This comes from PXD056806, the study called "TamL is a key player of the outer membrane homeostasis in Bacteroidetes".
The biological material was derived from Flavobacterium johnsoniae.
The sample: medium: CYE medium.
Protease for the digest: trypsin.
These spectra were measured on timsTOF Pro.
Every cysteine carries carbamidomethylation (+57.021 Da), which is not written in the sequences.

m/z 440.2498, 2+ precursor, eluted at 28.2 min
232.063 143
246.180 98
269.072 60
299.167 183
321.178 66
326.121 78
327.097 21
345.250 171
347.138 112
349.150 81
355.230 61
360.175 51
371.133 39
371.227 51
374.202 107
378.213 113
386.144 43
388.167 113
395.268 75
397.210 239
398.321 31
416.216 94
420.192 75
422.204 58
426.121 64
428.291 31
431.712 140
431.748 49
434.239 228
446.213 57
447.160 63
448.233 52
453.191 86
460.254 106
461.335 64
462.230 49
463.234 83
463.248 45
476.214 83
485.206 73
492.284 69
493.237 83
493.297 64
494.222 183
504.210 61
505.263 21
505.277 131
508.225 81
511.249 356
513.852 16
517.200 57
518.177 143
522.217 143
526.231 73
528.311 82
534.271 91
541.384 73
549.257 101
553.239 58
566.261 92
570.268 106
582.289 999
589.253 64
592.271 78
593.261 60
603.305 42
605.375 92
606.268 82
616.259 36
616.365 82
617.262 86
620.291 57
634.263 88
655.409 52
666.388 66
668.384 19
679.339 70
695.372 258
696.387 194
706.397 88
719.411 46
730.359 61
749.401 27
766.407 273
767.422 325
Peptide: LAIANYSK
ID confidence: almost certain, 99%
Formula: C40H66N10O12; Error: -1.3 ppm; Share of listed intensity explained: 28%; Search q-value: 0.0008; From protein: CubicO group peptidase, beta-lactamase class C family (SAMN05444388_11120, A0A1M5T7T5); Order taken from the database: Y6-K8
Explained peaks:
ion	m/z
y3	397.210
y4	511.249
y5	582.289
y6	695.372
y7	766.407
y4-H2O	493.237
y4-NH3	494.222
internal ANY	349.150
Likely co-fragmented peptide: CNIM[Oxidation]VVK/2 at m/z 440.23, with y2 246.180, y3 345.250, b3 388.167, y4 492.284, y6 719.411